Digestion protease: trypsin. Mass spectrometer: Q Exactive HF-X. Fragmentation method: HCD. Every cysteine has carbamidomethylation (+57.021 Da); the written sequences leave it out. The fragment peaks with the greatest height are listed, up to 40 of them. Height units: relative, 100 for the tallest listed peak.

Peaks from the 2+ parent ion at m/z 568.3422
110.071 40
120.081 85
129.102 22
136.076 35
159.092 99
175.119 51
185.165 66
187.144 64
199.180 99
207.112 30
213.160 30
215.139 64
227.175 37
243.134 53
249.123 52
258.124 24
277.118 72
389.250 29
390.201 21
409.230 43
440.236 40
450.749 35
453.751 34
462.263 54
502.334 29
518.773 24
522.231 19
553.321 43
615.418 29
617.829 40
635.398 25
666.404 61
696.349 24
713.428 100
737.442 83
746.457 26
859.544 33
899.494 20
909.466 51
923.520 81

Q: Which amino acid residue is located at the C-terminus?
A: The residue is arginine (R).

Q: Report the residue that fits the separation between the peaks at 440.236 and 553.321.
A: The interval measures 113.085 and matches leucine or isoleucine (L/I), residue mass 113.084.

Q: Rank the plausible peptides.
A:
1. VLWALLHQR: 99%

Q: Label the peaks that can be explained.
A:
- 175.119: y1
- 440.236: y3
- 553.321: y4
- 666.404: y5
- 737.442: y6
- 923.520: y7
- 462.263: y7++
- 213.160: b2
- 453.751: y7-NH3++
- 185.165: a2
- 110.071: Imm-H
- 159.092: Imm-W

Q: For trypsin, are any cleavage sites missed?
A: There are none.

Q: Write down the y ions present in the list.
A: y1, y3, y4, y5, y6 and y7.

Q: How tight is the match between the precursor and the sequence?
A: The calculated m/z comes out at 568.3404, for an error of +3.2 ppm.

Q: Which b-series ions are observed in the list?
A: b2.